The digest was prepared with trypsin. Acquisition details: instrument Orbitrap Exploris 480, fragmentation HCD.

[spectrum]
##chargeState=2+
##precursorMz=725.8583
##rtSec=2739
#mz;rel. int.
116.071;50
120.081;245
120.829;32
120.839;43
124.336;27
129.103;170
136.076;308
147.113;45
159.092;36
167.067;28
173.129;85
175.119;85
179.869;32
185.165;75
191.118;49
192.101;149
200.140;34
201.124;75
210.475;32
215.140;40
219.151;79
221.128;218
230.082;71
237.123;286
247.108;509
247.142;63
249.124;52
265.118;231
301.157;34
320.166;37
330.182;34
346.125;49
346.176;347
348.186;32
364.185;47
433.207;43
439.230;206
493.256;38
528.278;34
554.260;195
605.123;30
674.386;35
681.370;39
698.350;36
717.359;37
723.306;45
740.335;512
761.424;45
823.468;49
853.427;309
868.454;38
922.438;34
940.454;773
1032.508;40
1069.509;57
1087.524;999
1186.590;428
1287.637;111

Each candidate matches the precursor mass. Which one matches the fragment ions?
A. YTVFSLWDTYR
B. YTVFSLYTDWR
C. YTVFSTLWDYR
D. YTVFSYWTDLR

YTVFSLWDTYR, option A. For the b and y ions, the match counts are 11 for A, 9 for B, 8 for C and 8 for D.

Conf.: 99%
Peaks accounted for: 120.081 immonium F; 136.076 immonium Y; 159.092 immonium W; 173.129 int TV-CO; 175.119 y1; 201.124 int TV; 219.151 int VF-CO; 237.123 a2; 247.108 b2-H2O; 247.142 int VF; 265.118 b2; 346.176 b3-H2O; 364.185 b3; 439.230 y3; 554.260 y4; 723.306 y5-NH3; 740.335 y5; 853.427 y6; 922.438 y7-H2O; 940.454 y7; 1069.509 y8-H2O; 1087.524 y8; 1186.590 y9; 1287.637 y10